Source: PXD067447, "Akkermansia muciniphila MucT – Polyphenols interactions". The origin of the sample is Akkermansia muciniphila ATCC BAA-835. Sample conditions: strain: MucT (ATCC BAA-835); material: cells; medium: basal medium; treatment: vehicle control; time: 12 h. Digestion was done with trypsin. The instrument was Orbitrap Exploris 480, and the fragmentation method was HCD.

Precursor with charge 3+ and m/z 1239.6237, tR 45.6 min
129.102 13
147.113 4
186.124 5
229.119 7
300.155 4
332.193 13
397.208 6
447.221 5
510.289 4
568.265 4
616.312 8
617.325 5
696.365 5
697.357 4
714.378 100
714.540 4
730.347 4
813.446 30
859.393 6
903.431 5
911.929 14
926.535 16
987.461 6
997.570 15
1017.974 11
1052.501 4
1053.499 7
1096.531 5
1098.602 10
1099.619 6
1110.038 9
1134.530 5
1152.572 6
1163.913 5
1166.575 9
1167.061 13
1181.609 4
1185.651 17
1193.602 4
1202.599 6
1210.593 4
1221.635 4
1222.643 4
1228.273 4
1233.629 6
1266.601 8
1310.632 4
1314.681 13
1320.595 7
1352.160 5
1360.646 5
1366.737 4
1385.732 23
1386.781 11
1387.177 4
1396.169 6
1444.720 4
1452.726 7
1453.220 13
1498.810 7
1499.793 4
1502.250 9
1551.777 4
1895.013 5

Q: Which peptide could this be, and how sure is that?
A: DLAGKMNEQFGEGTCKLPDALIAESTAIVPGLDGQK
Conf.: 99%

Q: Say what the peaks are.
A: [(147.113, "y1"), (332.193, "y3"), (447.221, "y4"), (617.325, "y6"), (714.378, "y7"), (813.446, "y8"), (926.535, "y9"), (997.570, "y10"), (1098.602, "y11"), (1185.651, "y12"), (1314.681, "y13"), (1385.732, "y14"), (1498.810, "y15"), (1895.013, "y19"), (229.119, "b2"), (300.155, "b3"), (616.312, "b6"), (730.347, "b7"), (859.393, "b8"), (987.461, "b9"), (1134.530, "b10"), (1320.595, "b12"), (911.929, "b17^2"), (1017.974, "b19^2"), (1053.499, "b20^2"), (1110.038, "b21^2"), (1166.575, "b22^2"), (1266.601, "b24^2"), (1360.646, "b26^2"), (1396.169, "b27^2"), (1452.726, "b28^2"), (1502.250, "b29^2"), (129.102, "y1-18"), (696.365, "y7-18"), (697.357, "y7-17"), (1352.160, "b26-17^2"), (1387.177, "b27-18^2"), (1233.629, "precursor-18^3"), (186.124, "int(GK)"), (397.208, "int(LPDA)"), (1453.220, "b28^2 iso1")]

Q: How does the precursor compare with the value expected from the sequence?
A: Taking 1239.6218 as the calculated m/z, the error equals +1.5 ppm.

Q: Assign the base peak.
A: That's y7 at m/z 714.378, in other words the last 7 residues (PGLDGQK), charge 1+.

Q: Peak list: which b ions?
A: b2, b3, b6, b7, b8, b9, b10, b12, b17, b19, b20, b21, b22, b24, b26, b27, b28 and b29.